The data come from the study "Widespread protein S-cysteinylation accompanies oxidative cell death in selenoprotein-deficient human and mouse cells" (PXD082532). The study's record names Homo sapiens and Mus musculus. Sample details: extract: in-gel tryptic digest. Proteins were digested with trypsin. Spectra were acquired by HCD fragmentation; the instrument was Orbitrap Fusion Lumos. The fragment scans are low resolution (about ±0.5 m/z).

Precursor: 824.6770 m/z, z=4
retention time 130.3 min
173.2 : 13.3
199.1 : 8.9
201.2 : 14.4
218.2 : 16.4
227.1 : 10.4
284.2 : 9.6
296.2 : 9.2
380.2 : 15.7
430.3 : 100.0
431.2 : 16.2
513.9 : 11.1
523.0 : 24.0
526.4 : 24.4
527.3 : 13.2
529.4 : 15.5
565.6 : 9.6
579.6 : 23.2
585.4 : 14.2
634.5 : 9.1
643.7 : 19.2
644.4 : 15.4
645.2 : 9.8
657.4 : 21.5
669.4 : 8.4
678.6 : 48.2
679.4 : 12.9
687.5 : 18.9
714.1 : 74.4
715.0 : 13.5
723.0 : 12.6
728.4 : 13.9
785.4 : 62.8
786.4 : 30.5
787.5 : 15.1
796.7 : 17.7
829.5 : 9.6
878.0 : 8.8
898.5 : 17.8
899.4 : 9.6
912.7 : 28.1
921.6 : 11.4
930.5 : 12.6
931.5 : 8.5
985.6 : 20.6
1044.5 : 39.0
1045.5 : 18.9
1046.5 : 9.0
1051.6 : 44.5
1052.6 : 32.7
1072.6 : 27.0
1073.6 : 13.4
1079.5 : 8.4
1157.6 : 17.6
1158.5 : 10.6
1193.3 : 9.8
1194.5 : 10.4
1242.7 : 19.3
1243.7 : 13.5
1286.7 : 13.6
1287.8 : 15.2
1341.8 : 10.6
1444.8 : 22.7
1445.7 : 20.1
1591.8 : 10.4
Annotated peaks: y2 +AK at 218.2; y4 +PD at 430.3; y5 +V at 529.4; y6 +Q at 657.4; y7 +A at 728.4; y8 +G at 785.4; y9 +L at 898.5; y10 +S at 985.6; y11 +S at 1072.6; y13 +GL at 1242.7; y14 +V at 1341.8; b2 +[Acetyl]-AS at 201.2; b5 +LDR at 585.4; b7 +PF at 829.5; b8 +T at 930.5; b9 +N at 1044.5; b9++ at 523.0; b10 +L at 1157.6; b10++ at 579.6; b11 +E at 1286.7; b12++ +S at 687.5; b13 +A at 1444.8; b13++ at 723.0; b14 +F at 1591.8; b14++ at 796.7; b15++ +Y at 878.0; b16++ +S at 921.6; b3-H2O at 296.2; b12-H2O++ at 678.6; b13-H2O++ at 714.1; b16-H2O++ at 912.7; a2 at 173.2; y4 13C at 431.2; y8 13C at 786.4; y9 13C at 899.4; b8 13C at 931.5; b9 13C at 1045.5; y11 13C at 1073.6; b10 13C at 1158.5; y13 13C at 1243.7; b13 13C at 1445.7
Match: [Acetyl]-ASLDRPFTNLESAFYSIVGLSSLGAQVPDAK
Confidence: 0.70
Other candidates: none found